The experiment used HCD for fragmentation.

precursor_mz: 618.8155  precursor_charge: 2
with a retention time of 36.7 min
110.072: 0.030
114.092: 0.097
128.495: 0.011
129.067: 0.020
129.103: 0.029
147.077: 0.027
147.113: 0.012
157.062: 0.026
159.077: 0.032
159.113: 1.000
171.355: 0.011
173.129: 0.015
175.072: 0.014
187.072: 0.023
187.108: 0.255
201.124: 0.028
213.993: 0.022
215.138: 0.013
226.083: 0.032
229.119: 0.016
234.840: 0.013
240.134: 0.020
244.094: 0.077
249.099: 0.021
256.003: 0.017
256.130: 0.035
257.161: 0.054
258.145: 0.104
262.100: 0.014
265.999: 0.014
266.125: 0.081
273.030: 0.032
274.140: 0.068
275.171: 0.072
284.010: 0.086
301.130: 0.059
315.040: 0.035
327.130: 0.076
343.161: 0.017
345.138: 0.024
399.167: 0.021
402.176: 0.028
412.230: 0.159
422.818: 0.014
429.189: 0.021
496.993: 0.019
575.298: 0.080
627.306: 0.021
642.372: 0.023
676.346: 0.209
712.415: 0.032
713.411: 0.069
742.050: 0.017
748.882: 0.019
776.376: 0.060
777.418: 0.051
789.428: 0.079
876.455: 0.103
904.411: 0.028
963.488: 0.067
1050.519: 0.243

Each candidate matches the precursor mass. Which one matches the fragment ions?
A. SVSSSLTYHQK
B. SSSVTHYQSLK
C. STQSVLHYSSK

Result: A, SVSSSLTYHQK.

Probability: 0.99
Peaks accounted for: 147.113 -> y1, 275.171 -> y2, 412.230 -> y3, 575.298 -> y4, 676.346 -> y5, 789.428 -> y6, 876.455 -> y7, 963.488 -> y8, 1050.519 -> y9, 187.108 -> b2, 274.140 -> b3, 129.103 -> y1-H2O, 257.161 -> y2-H2O, 258.145 -> y2-NH3, 256.130 -> b3-H2O, 343.161 -> b4-H2O, 159.113 -> a2, 147.077 -> int(SS-CO), 157.062 -> int(SS-H2O), 173.129 -> int(SL-CO), 175.072 -> int(SS), 201.124 -> int(SL), 215.138 -> int(LT), 266.125 -> int(HQ), 301.130 -> int(YH), 402.176 -> int(TYH), 429.189 -> int(YHQ), 110.072 -> Imm-H